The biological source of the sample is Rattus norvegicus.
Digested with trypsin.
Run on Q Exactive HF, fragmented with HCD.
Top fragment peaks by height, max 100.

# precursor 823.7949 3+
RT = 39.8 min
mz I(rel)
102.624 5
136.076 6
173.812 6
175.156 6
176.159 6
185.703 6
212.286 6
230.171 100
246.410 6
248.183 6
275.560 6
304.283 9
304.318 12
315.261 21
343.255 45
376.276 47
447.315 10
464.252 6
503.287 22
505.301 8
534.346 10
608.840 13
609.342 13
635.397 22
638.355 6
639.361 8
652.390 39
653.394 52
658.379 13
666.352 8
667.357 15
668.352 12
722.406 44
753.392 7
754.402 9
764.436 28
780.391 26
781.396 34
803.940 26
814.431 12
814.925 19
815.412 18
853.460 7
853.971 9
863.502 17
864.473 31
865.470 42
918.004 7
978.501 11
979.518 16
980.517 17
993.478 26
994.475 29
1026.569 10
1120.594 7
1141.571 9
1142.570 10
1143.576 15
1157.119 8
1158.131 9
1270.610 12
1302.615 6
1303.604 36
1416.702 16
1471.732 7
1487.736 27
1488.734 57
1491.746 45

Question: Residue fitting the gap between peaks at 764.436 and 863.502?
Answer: The distance between the peaks is 99.066, which fits the residue mass of valine (V), 99.068.

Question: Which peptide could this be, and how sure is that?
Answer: (+229.16)-GK(+229.16)AEEWGVQYVETSAK(+229.16) (confidence 0.99)

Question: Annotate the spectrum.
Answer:
136.076  Y immonium
230.171  intact tag
376.276  y1
447.315  y2
534.346  y3
608.840  b7^2+
609.342  b7^2+ isotope
635.397  y4
658.379  b8^2+
722.406  b9^2+
764.436  y5
803.940  b10^2+
853.460  b11^2+
863.502  y6
918.004  b12^2+
1026.569  y7

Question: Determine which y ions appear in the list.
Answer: y1, y2, y3, y4, y5, y6 and y7.

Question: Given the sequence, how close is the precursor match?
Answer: The deviation from the calculated m/z of 823.7913 is +4.4 ppm.